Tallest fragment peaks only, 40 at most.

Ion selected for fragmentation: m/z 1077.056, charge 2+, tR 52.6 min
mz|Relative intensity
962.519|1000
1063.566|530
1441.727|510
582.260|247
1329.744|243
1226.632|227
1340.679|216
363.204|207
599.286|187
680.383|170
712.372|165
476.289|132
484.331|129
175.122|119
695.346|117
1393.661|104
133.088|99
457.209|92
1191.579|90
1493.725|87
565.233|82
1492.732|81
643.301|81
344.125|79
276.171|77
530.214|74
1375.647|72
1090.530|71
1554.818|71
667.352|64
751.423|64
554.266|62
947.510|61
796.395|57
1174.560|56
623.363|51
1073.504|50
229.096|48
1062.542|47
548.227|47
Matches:
- AAIDNNITNYTPNAGFLSTR	99%
Matched intensity: 78%
Cleavages seen: 13 of 19
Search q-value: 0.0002
Order not fixed by the main ion series: A1-N6, P12-N13
Peak identities:
175.12	y1
229.10	NN internal
276.17	y2
344.13	DNN internal
363.20	y3
457.21	IDNN internal
476.29	y4
582.26	b6-NH3
599.29	b6
623.36	y5
680.38	y6
695.35	b7-NH3
712.37	b7
751.42	y7
796.40	b8-NH3
962.52	y9
1062.54	a10
1063.57	y10
1073.50	b10-NH3
1090.53	b10
1174.56	b11-NH3
1191.58	b11
1226.63	y11
1340.68	y12
1441.73	y13
1554.82	y14

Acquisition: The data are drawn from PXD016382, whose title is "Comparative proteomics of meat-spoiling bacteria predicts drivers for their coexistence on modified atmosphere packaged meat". Experimental condition: material: bacterial cells; medium: meat simulation medium; time: exponential growth phase. Proteolytic enzyme: trypsin. Measured on Q Exactive HF-X (HCD).